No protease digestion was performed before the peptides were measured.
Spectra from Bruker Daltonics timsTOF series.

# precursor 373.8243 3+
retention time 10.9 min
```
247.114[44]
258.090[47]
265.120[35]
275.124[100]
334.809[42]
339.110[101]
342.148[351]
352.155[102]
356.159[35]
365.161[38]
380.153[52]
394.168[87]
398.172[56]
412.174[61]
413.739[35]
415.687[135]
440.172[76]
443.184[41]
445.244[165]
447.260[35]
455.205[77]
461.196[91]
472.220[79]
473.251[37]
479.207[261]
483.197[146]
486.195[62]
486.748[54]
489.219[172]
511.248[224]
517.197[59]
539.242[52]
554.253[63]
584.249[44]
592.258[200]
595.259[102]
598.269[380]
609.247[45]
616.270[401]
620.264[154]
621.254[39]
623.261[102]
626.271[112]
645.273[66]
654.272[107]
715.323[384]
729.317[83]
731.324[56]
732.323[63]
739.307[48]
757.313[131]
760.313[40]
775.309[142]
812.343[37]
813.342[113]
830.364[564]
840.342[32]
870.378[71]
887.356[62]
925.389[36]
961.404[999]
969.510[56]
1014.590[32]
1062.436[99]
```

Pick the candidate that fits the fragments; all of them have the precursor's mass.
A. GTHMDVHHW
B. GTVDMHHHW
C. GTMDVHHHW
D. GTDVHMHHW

C
The b and y ion matches total 4 for A, 5 for B, 8 for C and 4 for D.

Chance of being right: 0.90
Fragment annotation: int(HH) at 275.124, y2 at 342.148, int(DVH) at 352.155, int(HHH) at 412.174, y6 2+ at 415.687, y3-H2O at 461.196, y3 at 479.207, int(MDVH) at 483.197, b5-H2O at 486.195, int(DVHH) at 489.219, int(VHHH) at 511.248, y4 at 616.270, b6-H2O at 623.261, y5 at 715.323, b7-H2O at 760.313, y6-H2O at 812.343, y6 at 830.364, y7 at 961.404, y8 at 1062.436